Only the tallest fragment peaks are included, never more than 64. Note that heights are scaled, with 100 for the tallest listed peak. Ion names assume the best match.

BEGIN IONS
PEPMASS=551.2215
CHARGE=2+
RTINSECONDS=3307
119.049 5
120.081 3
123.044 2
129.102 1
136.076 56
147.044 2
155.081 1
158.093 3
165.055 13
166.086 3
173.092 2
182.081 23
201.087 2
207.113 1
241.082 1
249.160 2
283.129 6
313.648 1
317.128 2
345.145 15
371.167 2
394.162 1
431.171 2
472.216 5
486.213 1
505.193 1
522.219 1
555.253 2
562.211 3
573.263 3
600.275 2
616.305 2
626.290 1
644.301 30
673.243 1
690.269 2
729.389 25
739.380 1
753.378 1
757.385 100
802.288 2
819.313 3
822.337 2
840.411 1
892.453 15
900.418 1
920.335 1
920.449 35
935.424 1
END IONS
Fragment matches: immonium Y 136.076; a2 158.093; y1 182.081; y2 283.129; b3 317.128; y3-H2O 394.162; b4 431.171; internal MNMQ 505.193; y4-H2O 522.219; b5 562.211; b6-NH3 673.243; b6 690.269; b7-NH3 802.288; b7 819.313
Ranking:
1. NAMNMQETY (0.99)
PTMs: none
Formula: C44H68N12O17S2
Error: +1.6 ppm
Intensity explained: 27%
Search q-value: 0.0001
Protein match: Sorting nexin-4 (SNX4, O95219)
Protein positions: 72-80
Species: Homo sapiens
Precursor neutral mass: 1100.428 Da

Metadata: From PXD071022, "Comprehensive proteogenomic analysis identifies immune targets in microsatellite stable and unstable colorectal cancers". Organism of origin: Homo sapiens. Sample conditions: material: primary tumor tissue (sigmoid colon); clinical group: colon adenocarcinoma; extract: HLA class I peptides (W6/32 immunoprecipitation). Undigested sample; no protease applied. Recorded on Orbitrap Ascend.